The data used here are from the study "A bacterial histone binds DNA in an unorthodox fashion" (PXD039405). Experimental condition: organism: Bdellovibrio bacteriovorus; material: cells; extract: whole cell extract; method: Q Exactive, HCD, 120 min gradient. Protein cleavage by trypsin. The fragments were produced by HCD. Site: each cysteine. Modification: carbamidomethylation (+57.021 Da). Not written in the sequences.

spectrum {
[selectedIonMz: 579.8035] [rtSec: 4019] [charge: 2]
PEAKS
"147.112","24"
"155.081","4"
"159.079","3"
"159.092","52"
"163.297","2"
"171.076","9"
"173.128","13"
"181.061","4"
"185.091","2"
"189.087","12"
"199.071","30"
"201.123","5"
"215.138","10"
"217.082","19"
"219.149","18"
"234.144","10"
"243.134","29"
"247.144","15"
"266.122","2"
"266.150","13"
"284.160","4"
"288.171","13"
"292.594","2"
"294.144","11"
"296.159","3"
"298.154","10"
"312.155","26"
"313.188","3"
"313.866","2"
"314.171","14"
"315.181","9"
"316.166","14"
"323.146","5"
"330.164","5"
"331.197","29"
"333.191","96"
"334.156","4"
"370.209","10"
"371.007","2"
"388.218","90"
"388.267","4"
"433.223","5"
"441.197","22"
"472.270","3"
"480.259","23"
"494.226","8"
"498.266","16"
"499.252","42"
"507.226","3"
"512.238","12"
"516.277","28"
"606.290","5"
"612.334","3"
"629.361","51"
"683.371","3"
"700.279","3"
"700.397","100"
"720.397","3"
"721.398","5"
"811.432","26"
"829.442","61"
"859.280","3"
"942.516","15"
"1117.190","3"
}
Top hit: ESLEALQGPSK
Reliability: almost certain, 99%
Matched intensity: 67%; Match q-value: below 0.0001; Source protein: Malate dehydrogenase (mdh, Q6MM15); Residues: 307-317; Observed mass: 1157.592 Da
Ion assignments:
y7: 700.397
y4: 388.218
y8: 829.442
y6: 629.361
y5-NH3: 499.252
b2-H2O: 199.071
y3: 331.197
int LE: 243.134
y5: 516.277
y8-H2O: 811.432
b3-H2O: 312.155
y1: 147.112
b4-H2O: 441.197
b2: 217.082
y5-H2O: 498.266
y9: 942.516
y3-NH3: 314.171
int SL-CO: 173.128
a2: 189.087
b5-H2O: 512.238
int LE-CO: 215.138
y4-H2O: 370.209
y2: 234.144
y6++: 315.181
b3: 330.164
int SL: 201.123
int GP: 155.081
y6-NH3: 612.334
y3-H2O: 313.188
y7-NH3: 683.371
int PS: 185.091